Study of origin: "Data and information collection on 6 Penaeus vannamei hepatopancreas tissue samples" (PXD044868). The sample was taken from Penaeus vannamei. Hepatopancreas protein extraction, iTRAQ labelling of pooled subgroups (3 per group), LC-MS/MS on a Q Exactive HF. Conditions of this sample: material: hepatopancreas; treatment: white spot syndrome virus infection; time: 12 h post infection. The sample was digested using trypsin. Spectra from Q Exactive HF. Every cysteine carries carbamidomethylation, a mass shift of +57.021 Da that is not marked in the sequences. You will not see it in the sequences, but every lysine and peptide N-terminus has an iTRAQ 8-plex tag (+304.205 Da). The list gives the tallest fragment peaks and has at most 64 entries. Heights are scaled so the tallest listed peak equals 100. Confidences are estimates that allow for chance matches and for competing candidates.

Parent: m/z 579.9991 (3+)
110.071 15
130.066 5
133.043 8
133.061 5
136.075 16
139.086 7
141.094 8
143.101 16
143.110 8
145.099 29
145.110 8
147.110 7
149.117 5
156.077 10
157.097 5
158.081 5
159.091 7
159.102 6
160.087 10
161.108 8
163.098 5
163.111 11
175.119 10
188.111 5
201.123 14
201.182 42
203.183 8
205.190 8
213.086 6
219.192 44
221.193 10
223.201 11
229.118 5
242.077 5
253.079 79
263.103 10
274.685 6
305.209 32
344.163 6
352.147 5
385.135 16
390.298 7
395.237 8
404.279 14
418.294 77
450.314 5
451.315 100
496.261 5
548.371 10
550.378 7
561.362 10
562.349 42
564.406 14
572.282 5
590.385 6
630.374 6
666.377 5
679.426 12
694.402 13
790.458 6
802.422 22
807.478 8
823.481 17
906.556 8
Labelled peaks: 385.135 int. PDGD | 390.298 a1 | 418.294 b1 | 451.315 y1 | 564.406 y2 | 630.374 b3 | 679.426 y3 | 802.422 b5 | 823.481 y5
Suggested sequence: LPDGDLGSDIK
Probability: 99%
Molecular formula: C62[13C]14H128N18[15N]2O25 | Monoisotopic mass: 1736.9770 Da | Precursor mass error: -0.9 ppm | Protein: Eukaryotic translation initiation factor 5A (C7M84_016357, M9WSX9) | Species: Penaeus vannamei | Order not fixed by the main ion series: P2-D3, G4-D5, G7-S8